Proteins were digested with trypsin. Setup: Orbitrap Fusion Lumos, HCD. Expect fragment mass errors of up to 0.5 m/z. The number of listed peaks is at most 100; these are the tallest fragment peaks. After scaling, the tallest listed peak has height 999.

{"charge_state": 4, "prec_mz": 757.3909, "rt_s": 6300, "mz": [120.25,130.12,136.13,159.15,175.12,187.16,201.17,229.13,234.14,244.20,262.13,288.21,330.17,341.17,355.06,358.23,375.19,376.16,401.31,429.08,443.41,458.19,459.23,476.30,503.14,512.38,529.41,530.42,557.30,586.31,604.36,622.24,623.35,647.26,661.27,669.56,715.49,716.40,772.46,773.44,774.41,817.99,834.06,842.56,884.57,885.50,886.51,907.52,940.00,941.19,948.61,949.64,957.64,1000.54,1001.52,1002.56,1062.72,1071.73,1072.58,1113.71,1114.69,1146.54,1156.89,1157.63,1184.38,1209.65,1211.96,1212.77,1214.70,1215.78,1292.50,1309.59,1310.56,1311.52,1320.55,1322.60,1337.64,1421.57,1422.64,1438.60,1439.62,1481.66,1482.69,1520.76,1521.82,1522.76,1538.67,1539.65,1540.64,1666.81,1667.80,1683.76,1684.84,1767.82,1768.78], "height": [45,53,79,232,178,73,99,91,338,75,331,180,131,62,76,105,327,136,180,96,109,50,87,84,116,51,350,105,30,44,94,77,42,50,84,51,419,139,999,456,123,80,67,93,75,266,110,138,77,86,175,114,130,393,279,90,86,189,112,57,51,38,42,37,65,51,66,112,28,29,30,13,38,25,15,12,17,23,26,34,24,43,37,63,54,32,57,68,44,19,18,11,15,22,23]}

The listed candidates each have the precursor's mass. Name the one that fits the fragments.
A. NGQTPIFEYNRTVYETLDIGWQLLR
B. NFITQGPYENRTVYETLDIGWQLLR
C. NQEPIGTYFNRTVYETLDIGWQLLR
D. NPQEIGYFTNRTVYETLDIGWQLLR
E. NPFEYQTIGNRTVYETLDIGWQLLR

The answer is B, NFITQGPYENRTVYETLDIGWQLLR. b and y ion matches: 23 for A, 29 for B, 24 for C, 24 for D and 24 for E.

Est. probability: 0.99
Annotation: y1+ at 175.12 | y2+ at 288.21 | y3+ at 401.31 | y3++ at 201.17 | y4+ at 529.41 | y5+ at 715.49 | y6+ at 772.46 | y7+ at 885.50 | y7++ at 443.41 | y8+ at 1000.54 | y9+ at 1113.71 | y9++ at 557.30 | y10+ at 1214.70 | b2+ at 262.13 | b3+ at 375.19 | b4+ at 476.30 | b5+ at 604.36 | b6+ at 661.27 | b11+ at 1320.55 | b12+ at 1421.57 | b13+ at 1520.76 | b14+ at 1683.76 | b14++ at 842.56 | b16++ at 957.64 | b18++ at 1071.73 | y4-NH3+ at 512.38 | b2-H2O+ at 244.20 | b4-H2O+ at 458.19 | b4-NH3+ at 459.23 | b5-H2O+ at 586.31 | b10-H2O+ at 1146.54 | b14-NH3+ at 1666.81 | b16-H2O++ at 948.61 | b18-H2O++ at 1062.72 | a2+ at 234.14 | b3-NH3+ or y5++ at 358.23 | imm(Y) at 136.13 | imm(W) at 159.15 | y4+ M+1 at 530.42 | y5+ M+1 at 716.40 | y6+ M+1 at 773.44 | y7+ M+1 at 886.51 | y8+ M+1 at 1001.52 | y9+ M+1 at 1114.69 | b13+ M+1 at 1521.82 | b14-NH3+ M+1 at 1667.80